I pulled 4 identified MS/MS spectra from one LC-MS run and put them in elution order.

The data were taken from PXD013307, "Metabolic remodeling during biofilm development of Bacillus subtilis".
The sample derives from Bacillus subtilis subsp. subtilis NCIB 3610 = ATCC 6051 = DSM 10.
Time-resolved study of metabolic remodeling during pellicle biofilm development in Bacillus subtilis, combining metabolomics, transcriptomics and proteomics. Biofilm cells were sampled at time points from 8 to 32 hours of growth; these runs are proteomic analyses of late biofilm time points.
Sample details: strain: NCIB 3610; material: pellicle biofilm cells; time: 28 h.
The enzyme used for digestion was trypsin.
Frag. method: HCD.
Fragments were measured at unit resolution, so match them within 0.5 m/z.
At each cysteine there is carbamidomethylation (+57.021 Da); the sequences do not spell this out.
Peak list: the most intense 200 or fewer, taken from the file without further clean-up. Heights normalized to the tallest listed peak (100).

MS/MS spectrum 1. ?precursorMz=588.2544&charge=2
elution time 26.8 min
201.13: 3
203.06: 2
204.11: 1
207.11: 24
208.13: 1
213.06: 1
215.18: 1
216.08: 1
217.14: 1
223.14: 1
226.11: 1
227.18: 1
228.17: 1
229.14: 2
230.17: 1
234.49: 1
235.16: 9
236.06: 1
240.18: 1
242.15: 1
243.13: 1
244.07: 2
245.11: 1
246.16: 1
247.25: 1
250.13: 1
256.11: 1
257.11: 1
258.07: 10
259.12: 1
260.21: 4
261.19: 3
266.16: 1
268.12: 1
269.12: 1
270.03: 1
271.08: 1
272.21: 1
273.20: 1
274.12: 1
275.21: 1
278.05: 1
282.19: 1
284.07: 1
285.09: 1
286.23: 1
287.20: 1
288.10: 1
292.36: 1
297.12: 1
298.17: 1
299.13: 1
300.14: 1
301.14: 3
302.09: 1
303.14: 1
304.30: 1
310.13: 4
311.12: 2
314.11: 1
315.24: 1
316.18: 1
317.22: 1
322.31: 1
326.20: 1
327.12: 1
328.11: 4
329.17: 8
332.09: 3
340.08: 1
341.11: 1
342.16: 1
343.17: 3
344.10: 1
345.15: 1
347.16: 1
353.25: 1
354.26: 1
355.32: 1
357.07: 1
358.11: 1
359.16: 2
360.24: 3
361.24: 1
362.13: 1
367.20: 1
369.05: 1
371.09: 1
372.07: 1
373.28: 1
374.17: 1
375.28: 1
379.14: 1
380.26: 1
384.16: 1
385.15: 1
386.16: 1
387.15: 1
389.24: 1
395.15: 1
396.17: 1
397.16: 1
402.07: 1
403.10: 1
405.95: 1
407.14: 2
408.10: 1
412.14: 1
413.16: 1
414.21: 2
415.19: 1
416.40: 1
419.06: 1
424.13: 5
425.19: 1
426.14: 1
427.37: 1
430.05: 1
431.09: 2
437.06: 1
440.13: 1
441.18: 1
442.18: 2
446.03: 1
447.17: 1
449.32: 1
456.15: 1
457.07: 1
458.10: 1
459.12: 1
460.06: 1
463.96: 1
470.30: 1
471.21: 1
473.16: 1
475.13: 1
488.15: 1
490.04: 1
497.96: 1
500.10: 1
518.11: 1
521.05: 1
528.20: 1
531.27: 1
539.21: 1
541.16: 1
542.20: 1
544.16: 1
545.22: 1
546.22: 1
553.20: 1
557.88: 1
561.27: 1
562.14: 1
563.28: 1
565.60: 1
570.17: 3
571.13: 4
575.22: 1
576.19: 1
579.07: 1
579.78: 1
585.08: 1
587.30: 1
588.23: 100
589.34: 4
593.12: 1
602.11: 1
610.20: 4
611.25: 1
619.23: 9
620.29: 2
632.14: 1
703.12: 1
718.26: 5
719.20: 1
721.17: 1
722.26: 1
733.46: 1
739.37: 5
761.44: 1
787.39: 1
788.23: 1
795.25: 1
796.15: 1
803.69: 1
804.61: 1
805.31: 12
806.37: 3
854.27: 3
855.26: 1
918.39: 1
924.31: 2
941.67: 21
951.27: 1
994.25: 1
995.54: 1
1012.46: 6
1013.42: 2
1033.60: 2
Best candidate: YASDEWNYK (prob. 0.99)
Share of listed intensity explained: 21%
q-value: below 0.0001
Source protein: Octanoyltransferase LipM (lipM, P54511)
Neutral mass: 1174.494 Da
Order taken from the database: Y8-K9
Fragment ions: 207.11: a2 | 941.67: y7 | 235.16: b2 | 1012.46: y8 | 424.13: y3 | 739.37: y5 | 610.20: y4 | 310.13: y2 | 854.27: y6 | 1013.42: y8 isotope | 407.14: y3-NH3 | 425.19: y3 isotope | 611.25: y4 isotope | 855.26: y6 isotope | 408.10: y3-NH3 isotope

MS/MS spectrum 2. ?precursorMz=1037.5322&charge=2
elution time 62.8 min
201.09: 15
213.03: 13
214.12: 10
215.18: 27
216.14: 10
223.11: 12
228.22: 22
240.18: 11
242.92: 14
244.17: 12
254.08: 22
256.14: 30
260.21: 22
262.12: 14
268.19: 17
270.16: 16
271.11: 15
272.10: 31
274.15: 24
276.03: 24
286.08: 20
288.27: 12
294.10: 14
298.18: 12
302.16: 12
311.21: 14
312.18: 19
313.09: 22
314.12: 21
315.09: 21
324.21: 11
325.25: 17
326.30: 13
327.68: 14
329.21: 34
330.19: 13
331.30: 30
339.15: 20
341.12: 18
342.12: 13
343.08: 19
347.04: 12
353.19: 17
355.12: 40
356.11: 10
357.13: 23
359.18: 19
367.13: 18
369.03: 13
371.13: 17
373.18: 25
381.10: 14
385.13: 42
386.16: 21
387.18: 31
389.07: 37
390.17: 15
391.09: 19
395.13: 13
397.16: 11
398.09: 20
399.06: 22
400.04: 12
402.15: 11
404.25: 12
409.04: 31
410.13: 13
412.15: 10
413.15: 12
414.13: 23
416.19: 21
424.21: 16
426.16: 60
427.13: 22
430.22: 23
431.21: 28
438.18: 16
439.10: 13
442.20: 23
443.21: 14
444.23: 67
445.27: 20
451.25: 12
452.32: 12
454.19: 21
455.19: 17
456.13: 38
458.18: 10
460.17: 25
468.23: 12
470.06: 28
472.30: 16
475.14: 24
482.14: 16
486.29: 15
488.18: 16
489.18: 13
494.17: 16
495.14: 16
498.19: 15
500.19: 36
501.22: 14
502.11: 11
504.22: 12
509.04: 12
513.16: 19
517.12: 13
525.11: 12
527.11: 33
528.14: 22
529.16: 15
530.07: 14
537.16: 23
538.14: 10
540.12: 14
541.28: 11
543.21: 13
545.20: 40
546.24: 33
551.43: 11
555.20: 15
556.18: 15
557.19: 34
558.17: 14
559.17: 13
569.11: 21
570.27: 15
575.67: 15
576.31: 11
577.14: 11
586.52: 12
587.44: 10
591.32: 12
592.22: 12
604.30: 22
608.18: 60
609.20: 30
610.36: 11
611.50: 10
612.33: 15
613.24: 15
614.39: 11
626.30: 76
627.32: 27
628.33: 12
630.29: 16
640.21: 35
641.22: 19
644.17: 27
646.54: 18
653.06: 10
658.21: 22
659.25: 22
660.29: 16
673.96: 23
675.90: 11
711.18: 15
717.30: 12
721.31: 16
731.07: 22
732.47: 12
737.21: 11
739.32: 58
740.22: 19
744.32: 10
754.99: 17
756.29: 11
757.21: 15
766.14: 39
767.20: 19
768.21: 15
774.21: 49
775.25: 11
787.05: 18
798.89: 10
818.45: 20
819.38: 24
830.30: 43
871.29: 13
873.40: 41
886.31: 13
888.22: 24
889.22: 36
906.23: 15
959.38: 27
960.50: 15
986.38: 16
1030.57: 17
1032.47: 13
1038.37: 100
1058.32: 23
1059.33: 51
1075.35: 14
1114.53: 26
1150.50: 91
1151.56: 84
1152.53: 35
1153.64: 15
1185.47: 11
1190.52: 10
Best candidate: GIDSAITVPGMVDSWDAVLK (prob. 0.99)
Share of listed intensity explained: 15%
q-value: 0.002
Source protein: Glutathione hydrolase-like YwrD proenzyme (ywrD, O05218)
Neutral mass: 2073.050 Da
Order taken from the database: G1-D3, P9-M11, V12-D13, S14-W15, L19-K20
Fragment ions: 444.23: b5 | 426.16: b5-H2O | 739.32: b8-H2O | 545.20: y5 | 355.12: b4-H2O | 640.21: b7-H2O | 557.19: b6 | 373.18: b4 | 430.22: y4 | 658.21: b7 | 260.21: y2 | 427.13: b5-H2O isotope | 286.08: b3 | 818.45: y7 | 445.27: b5 isotope | 359.18: y3 | 641.22: b7-H2O isotope | 740.22: b8-H2O isotope | 630.29: a7 | 757.21: b8 | 558.17: b6 isotope | 1032.47: y9 | 356.11: b4-H2O isotope

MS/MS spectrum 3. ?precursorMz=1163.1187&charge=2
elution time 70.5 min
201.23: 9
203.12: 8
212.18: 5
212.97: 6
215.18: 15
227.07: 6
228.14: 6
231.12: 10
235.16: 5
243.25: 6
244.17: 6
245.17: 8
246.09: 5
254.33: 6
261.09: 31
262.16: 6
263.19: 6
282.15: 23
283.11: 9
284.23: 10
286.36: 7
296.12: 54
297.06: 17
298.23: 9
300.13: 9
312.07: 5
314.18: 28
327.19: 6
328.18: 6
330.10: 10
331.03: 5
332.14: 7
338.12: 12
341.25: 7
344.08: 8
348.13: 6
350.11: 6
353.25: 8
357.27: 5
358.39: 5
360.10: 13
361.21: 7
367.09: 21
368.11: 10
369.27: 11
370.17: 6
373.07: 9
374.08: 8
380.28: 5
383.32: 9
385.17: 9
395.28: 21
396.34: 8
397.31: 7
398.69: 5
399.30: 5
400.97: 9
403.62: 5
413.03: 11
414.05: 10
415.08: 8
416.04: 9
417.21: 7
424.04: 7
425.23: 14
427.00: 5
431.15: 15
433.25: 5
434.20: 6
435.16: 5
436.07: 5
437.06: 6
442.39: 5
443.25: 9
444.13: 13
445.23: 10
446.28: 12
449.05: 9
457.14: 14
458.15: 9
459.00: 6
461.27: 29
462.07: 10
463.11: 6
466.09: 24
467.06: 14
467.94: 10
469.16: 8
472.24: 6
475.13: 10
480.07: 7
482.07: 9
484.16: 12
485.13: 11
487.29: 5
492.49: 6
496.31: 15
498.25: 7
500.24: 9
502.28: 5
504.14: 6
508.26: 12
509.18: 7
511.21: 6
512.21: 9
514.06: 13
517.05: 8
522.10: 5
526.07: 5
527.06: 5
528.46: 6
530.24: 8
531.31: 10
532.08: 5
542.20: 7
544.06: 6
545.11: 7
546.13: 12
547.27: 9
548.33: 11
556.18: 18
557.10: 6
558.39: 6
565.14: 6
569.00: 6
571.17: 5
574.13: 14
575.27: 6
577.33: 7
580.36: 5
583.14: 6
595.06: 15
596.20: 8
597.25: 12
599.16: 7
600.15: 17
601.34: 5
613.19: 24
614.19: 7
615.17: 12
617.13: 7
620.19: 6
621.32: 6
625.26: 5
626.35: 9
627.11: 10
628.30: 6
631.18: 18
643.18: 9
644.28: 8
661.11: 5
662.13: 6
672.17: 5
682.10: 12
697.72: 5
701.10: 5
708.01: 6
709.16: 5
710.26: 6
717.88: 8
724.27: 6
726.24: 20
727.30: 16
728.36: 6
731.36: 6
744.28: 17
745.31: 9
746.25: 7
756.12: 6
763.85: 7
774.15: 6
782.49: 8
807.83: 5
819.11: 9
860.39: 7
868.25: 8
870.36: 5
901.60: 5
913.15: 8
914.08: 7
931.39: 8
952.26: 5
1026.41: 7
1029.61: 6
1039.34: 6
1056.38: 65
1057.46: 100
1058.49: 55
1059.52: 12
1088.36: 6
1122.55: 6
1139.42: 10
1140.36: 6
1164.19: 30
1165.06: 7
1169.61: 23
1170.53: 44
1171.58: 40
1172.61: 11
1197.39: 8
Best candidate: ITVMESTPALIIPVMEYVYR (prob. 0.90)
Share of listed intensity explained: 15%
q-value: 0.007
Source protein: Plipastatin synthase subunit A (ppsA, P39845)
Neutral mass: 2324.223 Da
Order taken from the database: I1-T2, M4-E5, S6-I11, P13-V14, M15-E16, Y17-V18, Y19-R20
Fragment ions: 1056.38: y8 | 296.12: b3-H2O | 314.18: b3 | 1169.61: y9 | 556.18: b5-H2O | 744.28: b7-H2O | 600.15: y4 | 215.18: b2 | 574.13: b5 | 338.12: y2 | 546.13: a5 | 643.18: b6-H2O | 745.31: b7-H2O isotope | 860.39: y6 | 575.27: b5 isotope | 557.10: b5-H2O isotope | 601.34: y4 isotope

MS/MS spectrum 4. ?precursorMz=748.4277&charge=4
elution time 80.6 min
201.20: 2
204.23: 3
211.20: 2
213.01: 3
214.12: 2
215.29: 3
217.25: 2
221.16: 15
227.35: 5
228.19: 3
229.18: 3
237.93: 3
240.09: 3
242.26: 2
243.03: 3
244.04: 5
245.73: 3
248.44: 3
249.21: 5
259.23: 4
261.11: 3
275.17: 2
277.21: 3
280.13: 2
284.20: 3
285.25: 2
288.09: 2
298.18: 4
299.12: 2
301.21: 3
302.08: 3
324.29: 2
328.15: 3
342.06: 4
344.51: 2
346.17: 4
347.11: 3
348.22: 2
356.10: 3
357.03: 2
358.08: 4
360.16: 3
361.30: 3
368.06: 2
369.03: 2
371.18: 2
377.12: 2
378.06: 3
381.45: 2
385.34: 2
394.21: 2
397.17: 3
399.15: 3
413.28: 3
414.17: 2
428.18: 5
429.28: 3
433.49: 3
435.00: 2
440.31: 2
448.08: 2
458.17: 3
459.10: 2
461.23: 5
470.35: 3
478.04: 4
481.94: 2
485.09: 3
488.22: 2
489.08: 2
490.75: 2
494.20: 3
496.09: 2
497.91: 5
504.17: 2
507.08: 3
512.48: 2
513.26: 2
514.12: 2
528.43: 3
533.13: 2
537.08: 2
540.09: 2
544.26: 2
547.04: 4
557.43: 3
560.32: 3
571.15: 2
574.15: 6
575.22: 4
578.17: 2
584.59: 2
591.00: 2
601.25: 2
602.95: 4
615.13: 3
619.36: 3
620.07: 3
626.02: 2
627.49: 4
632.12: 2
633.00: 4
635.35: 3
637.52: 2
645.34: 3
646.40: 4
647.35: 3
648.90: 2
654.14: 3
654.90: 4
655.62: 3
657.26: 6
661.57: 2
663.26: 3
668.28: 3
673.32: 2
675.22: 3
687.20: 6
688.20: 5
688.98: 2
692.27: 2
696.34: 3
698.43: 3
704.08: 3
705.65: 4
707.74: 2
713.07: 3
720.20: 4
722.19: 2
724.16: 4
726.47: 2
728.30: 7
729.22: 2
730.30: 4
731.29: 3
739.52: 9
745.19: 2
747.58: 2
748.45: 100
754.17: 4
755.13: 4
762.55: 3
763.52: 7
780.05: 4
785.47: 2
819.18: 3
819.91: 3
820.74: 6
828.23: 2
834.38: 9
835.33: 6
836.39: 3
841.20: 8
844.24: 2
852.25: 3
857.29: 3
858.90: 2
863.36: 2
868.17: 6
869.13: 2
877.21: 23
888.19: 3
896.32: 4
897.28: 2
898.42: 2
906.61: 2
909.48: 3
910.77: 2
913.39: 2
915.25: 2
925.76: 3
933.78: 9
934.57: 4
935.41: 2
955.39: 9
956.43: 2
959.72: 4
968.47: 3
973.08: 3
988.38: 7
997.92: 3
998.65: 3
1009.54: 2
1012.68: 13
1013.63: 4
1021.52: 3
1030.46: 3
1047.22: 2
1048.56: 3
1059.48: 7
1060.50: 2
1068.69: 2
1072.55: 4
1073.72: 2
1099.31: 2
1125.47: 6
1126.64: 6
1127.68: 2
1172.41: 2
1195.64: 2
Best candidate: DKIGVIESLLDKVDNLIIGGGLAYTFVK (prob. 0.99)
Share of listed intensity explained: 11%
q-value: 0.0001
Source protein: Phosphoglycerate kinase (pgk, P40924)
Neutral mass: 2989.682 Da
Order taken from the database: D1-K2, I3-V5, I6-D14, N15-L16, I18-G20, T25-K28
Fragment ions: 877.21: b16++ | 933.78: b17++ | 955.39: y9 or b9 | 841.20: y7 | 763.52: b14++ | 728.30: y6 | 657.26: y5 | 1125.47: y11 | 244.04: b2 | 494.20: y4 | 898.42: y8 | 729.22: y6 isotope | 513.26: b5